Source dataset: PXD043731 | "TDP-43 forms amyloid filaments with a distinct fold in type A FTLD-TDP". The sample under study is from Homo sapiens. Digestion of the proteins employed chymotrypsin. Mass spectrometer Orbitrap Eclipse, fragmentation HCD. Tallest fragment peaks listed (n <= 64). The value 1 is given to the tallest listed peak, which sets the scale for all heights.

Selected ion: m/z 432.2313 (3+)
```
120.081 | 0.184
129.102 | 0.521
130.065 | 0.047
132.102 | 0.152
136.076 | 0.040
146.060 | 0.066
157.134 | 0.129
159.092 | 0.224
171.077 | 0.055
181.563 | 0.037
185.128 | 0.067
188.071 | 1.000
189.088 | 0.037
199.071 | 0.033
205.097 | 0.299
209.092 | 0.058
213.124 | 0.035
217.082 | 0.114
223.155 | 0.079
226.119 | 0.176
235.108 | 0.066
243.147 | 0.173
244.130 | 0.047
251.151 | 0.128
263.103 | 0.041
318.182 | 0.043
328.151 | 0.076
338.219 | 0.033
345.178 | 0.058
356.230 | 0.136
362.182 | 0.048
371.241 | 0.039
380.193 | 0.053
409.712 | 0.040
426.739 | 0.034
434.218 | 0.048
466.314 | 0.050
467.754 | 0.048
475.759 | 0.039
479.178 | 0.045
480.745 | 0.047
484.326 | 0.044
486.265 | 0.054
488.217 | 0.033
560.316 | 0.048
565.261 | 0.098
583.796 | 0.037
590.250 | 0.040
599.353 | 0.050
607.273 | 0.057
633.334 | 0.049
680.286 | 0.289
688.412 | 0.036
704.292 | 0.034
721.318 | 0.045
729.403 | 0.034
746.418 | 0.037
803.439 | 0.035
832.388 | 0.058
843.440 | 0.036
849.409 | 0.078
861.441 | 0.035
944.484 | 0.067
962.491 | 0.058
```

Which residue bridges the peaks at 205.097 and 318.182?
A difference of 113.085 is observed; it matches leucine or isoleucine (L/I), residue mass 113.084.

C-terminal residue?
Tryptophan, symbol W.

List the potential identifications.
KTDFDKNKIW 0.99

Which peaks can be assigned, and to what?
mz,ion
205.10,y1
159.09,immonium W
120.08,immonium F
356.23,internal NKI
849.41,b7
328.15,b3-NH3
345.18,b3
832.39,b7-NH3
607.27,b5
486.27,internal DKNK
560.32,y4
480.75,b8-NH3++
479.18,internal TDFD
484.33,internal KNKI
318.18,y2
590.25,b5-NH3
371.24,internal KNK
475.76,y7++
583.80,y9++
688.41,y5
213.12,b2-NH3
803.44,y6